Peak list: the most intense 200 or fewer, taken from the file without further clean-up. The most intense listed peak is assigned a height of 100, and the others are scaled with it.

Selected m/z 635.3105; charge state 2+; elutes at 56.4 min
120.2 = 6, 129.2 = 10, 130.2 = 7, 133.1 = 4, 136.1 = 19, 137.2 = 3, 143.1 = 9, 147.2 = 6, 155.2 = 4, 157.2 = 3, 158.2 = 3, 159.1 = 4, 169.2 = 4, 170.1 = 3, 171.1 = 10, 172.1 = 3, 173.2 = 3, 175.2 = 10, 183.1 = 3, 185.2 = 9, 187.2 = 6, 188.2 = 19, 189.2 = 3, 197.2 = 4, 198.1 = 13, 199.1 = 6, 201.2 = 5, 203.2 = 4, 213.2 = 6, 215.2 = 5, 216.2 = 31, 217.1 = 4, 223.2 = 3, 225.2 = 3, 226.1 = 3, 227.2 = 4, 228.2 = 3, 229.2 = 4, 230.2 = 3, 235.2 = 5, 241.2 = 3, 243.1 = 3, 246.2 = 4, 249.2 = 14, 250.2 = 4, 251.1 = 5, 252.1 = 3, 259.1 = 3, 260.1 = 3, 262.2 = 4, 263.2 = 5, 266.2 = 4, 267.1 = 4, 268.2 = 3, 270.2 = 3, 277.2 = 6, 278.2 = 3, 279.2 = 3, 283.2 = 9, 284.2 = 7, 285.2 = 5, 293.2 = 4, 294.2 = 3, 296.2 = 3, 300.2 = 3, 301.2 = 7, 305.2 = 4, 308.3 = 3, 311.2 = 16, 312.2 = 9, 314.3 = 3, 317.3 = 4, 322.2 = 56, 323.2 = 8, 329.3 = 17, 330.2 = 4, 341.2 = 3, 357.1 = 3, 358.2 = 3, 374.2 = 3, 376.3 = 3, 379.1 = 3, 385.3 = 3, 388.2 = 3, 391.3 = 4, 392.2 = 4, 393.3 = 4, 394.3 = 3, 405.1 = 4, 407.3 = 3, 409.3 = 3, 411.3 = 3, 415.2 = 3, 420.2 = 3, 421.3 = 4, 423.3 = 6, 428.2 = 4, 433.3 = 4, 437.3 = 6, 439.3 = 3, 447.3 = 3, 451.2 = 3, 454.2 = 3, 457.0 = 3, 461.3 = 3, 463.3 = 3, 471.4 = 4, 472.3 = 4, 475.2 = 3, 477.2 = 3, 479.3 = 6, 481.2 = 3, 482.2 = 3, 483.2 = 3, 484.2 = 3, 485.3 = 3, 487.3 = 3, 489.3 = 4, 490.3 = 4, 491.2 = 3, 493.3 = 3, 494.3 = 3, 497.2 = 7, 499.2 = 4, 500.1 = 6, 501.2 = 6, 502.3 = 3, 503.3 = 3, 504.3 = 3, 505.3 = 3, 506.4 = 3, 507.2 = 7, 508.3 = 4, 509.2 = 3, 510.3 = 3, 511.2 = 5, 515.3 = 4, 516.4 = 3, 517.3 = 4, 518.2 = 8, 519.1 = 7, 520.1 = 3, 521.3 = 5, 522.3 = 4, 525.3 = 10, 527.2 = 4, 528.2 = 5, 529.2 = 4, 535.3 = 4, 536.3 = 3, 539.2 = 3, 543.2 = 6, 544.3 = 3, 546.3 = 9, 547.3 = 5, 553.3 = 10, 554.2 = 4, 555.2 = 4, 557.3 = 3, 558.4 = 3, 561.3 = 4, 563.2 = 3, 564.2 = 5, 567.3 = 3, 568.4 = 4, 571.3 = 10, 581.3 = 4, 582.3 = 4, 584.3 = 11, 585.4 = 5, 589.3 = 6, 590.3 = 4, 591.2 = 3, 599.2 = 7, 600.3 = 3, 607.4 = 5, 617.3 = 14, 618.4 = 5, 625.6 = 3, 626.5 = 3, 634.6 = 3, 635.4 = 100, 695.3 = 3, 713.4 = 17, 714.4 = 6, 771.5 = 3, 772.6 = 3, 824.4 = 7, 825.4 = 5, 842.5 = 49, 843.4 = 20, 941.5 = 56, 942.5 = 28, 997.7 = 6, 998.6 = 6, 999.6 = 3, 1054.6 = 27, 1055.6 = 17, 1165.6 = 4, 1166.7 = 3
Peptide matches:
1) NTLVEEFDFR | 0.99
Error: +2.1 ppm | Intensity explained: 34% | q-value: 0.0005 | Taxon: Trypanosoma brucei | Precursor neutral mass: 1268.606 Da | Residues whose order the peaks leave open: N1-T2
Peak assignments: 120.2: F immonium, 157.2: y1-H2O, 158.2: y1-NH3, 175.2: y1, 188.2: a2, 198.1: b2-H2O, 216.2: b2, 301.2: a3, 305.2: y2-NH3, 311.2: b3-H2O, 322.2: y2, 329.3: b3, 411.3: b4-NH3, 420.2: y3-NH3, 437.3: y3, 557.3: b5, 567.3: y4-NH3, 584.3: y4, 585.4: y4 isotope, 713.4: y5, 714.4: y5 isotope, 824.4: y6-H2O, 842.5: y6, 843.4: y6 isotope, 941.5: y7, 942.5: y7 isotope, 1054.6: y8, 1055.6: y8 isotope

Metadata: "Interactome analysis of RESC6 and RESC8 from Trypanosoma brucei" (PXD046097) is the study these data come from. The sample was sourced from Trypanosoma brucei. Biotin labelling (100 µM, 20 min), mitochondrial isolation, streptavidin bead pulldown, SDS-aided on-bead precipitation and trypsin digestion; nano-LC on a 65 cm CSH C18 column, Orbitrap Fusion Lumos, DDA with HCD and ion trap MS2. Conditions of this sample: strain: procyclic form 29-13; material: mitochondrial extract; extract: streptavidin pulldown of biotinylated proteins; genotype: RESC6-TurboID, RESC14 RNAi. Protease: trypsin. Instrument: Orbitrap Fusion Lumos, HCD. Fragment masses are of low resolution, good to about 0.5 m/z.